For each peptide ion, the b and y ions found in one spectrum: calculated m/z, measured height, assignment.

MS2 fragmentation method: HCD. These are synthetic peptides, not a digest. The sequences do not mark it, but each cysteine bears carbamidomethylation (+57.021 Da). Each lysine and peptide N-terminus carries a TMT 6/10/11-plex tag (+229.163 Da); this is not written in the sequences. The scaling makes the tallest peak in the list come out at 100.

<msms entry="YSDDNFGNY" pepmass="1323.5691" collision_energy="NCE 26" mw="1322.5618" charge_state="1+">
<mass>393.234 480.266 595.292 710.319 824.362 931.343 971.431 1028.452 1142.495</mass>
<relInt>25 12 54 100 51 3 63 37 70</relInt>
<annotation>"b1" "b2" "b3" "b4" "b5" "y8" "b6" "b7" "b8"</annotation>
</msms>

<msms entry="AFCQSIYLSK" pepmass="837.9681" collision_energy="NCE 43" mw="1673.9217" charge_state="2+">
<mass>301.207 376.276 448.276 463.308 576.392 608.306 736.365 739.455 823.397 852.539 936.481 939.571 1067.630 1099.544 1212.628 1227.661</mass>
<relInt>100 46 51 61 32 43 50 48 78 13 40 12 5 25 7 7</relInt>
<annotation>"b1" "y1" "b2" "y2" "y3" "b3" "b4" "y4" "b5" "y5" "b6" "y6" "y7" "b7" "b8" "y8"</annotation>
</msms>

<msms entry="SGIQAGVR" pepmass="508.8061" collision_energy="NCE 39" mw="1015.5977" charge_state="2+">
<mass>175.119 274.187 317.202 331.209 374.224 402.246 487.308 530.305 615.366 643.389 686.403 700.410 743.425 842.493</mass>
<relInt>100 4 16 8 16 12 47 11 54 7 35 27 92 24</relInt>
<annotation>"y1" "y2" "b1" "y3" "b2" "y4" "b3" "y5" "b4" "y6" "b5" "y7" "b6" "b7"</annotation>
</msms>